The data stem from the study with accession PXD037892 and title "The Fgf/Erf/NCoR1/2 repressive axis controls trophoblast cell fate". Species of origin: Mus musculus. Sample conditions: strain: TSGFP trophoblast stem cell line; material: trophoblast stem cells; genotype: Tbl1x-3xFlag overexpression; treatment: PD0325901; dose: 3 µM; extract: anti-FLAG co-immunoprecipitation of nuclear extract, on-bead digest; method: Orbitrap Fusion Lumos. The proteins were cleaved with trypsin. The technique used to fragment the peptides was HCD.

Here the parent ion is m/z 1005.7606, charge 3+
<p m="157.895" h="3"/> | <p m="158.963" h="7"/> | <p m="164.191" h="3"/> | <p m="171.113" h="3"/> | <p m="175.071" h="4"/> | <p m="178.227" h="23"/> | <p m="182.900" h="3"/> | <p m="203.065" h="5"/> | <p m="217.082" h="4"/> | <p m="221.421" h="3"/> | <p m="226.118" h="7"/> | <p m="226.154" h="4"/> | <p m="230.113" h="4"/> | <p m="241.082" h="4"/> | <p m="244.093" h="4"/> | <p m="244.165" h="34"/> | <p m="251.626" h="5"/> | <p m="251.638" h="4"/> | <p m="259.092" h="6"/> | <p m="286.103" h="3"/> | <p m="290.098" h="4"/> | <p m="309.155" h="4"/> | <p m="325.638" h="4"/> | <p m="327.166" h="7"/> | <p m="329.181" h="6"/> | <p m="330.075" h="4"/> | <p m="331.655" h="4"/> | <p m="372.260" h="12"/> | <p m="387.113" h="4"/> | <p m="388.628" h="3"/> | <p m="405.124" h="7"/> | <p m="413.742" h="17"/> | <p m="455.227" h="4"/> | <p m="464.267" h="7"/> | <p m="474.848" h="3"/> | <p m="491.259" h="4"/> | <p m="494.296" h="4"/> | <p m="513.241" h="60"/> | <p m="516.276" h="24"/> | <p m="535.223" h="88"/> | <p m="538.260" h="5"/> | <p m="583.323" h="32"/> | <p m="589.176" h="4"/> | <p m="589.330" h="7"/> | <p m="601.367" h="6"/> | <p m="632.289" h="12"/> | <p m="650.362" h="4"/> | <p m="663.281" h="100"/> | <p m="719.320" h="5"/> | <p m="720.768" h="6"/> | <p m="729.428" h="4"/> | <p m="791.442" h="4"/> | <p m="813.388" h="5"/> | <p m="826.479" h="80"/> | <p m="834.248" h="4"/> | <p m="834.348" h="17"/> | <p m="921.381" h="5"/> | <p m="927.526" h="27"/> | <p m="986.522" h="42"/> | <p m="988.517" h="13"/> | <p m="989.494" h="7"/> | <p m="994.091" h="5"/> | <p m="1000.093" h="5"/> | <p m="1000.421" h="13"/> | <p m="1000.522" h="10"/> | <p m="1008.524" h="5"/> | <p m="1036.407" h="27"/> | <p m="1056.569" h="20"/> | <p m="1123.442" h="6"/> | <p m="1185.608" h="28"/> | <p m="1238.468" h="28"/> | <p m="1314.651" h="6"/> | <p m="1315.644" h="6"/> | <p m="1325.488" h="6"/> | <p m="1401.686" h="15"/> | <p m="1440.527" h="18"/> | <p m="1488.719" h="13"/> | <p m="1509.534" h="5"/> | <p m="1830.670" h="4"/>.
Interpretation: KAESSESDSDSDSDSSSEEETPQTQKPK
Conf.: 0.99
Not ruled out: none
PTMs: none
Formula: C117H187N33O60
Monoisotopic mass: 3014.2596 Da
Matched intensity: 53%
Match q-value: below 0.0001
Protein: Nucleolar and coiled-body phosphoprotein 1 (Nolc1, E9Q5C9)
Residues: 168-195
Fragment matches: y2 = 244.165; y3 = 372.260; y5 = 601.367; y6 = 729.428; y7 = 826.479; y7 2+ = 413.742; y8 = 927.526; y8 2+ = 464.267; y9 = 1056.569; y10 = 1185.608; y11 = 1314.651; y12 = 1401.686; y13 = 1488.719; b3 = 329.181; b6 = 632.289; b7 = 719.320; b8 = 834.348; b9 = 921.381; b10 = 1036.407; b11 = 1123.442; b12 = 1238.468; b13 = 1325.488; b14 = 1440.527; b14 2+ = 720.768; b18 = 1830.670; y2-H2O = 226.154; b15-H2O = 1509.534; prec-NH3 3+ = 1000.093; internal SS = 175.071; internal SD = 203.065; internal ES = 217.082; internal PQ = 226.118; internal QT = 230.113; internal EE-H2O = 241.082; internal EE = 259.092; internal SDS = 290.098; internal TPQ-H2O = 309.155; internal TPQ = 327.166; internal SDSD = 405.124; internal PQTQ = 455.227; internal PQTQK = 583.323; prec-NH3 3+ iso1 = 1000.421; y11 iso1 = 1315.644